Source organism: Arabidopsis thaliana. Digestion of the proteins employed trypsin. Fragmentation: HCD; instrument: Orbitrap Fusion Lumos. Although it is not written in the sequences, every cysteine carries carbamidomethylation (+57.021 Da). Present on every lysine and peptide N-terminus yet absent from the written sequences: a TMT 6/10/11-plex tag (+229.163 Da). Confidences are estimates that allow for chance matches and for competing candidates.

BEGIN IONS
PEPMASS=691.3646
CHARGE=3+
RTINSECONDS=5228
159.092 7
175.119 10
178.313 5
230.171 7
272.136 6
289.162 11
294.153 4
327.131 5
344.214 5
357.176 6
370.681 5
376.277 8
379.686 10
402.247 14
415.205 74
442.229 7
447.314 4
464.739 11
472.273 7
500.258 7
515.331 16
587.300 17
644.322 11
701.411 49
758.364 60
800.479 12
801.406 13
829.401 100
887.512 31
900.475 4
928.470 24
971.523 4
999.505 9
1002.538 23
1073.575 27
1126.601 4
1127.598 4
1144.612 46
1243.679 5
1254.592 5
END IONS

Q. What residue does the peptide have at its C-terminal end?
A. Arginine (R)

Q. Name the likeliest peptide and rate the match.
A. NQDGNAVAADSVWLLNR (confidence 0.99)

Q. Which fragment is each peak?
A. 159.09: imm. W | 175.12: y1 | 230.17: intact tag | 272.14: y2-NH3 | 289.16: y2 | 344.21: b1 | 357.18: internal VAAD | 402.25: y3 | 472.27: b2 | 515.33: y4 | 587.30: b3 | 644.32: b4 | 701.41: y5 | 758.36: b5 | 800.48: y6 | 801.41: a6 | 829.40: b6 | 887.51: y7 | 900.48: a7 | 928.47: b7 | 999.51: b8 | 1002.54: y8 | 1073.58: y9 | 1126.60: y10-H2O | 1127.60: y10-H2O M+1 | 1144.61: y10 | 1243.68: y11 | 1254.59: b11-H2O